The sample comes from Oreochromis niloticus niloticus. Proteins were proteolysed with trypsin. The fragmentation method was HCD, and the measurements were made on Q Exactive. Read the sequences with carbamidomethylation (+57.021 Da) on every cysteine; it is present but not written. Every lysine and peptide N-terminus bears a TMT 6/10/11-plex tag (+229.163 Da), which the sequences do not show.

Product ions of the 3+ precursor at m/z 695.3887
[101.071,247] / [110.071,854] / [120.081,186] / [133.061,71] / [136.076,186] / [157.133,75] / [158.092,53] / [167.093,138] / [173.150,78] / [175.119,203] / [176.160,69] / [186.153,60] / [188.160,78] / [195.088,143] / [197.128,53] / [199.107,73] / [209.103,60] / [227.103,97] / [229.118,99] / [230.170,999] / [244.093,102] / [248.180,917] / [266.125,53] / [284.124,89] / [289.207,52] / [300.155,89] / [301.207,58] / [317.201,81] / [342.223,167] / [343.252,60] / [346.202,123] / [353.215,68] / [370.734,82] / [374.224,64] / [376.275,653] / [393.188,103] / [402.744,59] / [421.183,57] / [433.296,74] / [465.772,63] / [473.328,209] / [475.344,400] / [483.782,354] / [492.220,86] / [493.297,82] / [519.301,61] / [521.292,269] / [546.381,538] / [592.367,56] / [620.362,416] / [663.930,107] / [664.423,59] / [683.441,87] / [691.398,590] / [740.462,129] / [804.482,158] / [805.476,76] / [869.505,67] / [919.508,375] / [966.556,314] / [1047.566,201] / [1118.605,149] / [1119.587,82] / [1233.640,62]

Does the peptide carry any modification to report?
None to report.

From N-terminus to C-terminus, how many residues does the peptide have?
It has 16 residues.

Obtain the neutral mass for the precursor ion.
It is 2083.144 Da, since (m/z − 1.00728) × 3 gives that value.

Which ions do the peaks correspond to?
y1	376.275
y2	475.344
y3	546.381
y4	683.441
y4²⁺	342.223
y5	740.462
y5²⁺	370.734
y6	869.505
y7	966.556
y7²⁺	483.782
y8²⁺	519.301
b1	317.201
b2	374.224
b3	521.292
b4	620.362
b5	691.398
b6	804.482
b7	919.508
b8	1047.566
b9	1118.605
a1	289.207
a3	493.297
a4	592.367
internal GH-CO	167.093
internal GH	195.088
internal PE-CO	199.107
internal HA	209.103
internal PE	227.103
internal LD	229.118
internal DQ	244.093
internal GHA	266.125
internal PEG	284.124
internal ALD	300.155
internal PEGH	421.183
internal PEGHA	492.220
imm Q	101.071
imm H	110.071
imm F	120.081
intact tag	230.170

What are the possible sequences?
SGFVALDQAPEGHAVK, probability 99%

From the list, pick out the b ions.
b1, b2, b3, b4, b5, b6, b7, b8 and b9.

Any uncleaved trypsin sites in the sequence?
The peptide contains none.

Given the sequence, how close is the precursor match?
Theoretical m/z = 695.3895, thus error = -1.2 ppm.